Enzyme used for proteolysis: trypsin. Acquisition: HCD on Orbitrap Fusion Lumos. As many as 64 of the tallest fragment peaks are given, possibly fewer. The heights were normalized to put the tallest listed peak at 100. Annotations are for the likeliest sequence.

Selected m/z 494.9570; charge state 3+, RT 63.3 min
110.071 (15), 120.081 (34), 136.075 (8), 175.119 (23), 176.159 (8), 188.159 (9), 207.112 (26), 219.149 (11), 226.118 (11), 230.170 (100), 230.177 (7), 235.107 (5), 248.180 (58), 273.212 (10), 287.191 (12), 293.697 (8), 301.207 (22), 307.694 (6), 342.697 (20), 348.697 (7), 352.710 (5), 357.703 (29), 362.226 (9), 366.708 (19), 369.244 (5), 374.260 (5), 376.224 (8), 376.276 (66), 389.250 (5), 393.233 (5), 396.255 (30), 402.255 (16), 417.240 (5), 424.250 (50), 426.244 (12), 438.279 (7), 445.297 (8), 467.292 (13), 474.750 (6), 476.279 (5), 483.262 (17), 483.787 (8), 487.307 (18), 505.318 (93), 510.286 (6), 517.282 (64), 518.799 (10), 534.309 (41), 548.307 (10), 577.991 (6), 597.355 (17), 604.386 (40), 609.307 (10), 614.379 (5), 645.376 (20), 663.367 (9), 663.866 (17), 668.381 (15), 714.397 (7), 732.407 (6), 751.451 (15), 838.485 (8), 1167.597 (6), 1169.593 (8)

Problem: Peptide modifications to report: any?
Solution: Reportable modification: yes; a TMT 6/10/11-plex tag on K4 and a TMT 6/10/11-plex tag on K9.

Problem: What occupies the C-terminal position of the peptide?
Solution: It is lysine (K).

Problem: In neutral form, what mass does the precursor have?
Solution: It is 1481.849 Da, since (m/z − 1.00728) × 3 gives that value.

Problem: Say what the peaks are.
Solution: [(376.276, "y1"), (505.318, "y2"), (604.386, "y3"), (751.451, "y4"), (838.485, "y5"), (645.376, "b4"), (732.407, "b5"), (366.708, "b5^2"), (487.307, "y2-18"), (714.397, "b5-18"), (357.703, "b5-18^2"), (120.081, "imm F"), (230.170, "cleaved tag")]

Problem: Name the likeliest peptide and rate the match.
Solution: ATDK[+229.1629]SFVEK[+229.1629] (99%)

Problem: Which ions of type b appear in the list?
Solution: b4 and b5.

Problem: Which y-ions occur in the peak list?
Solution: y1, y2, y3, y4 and y5.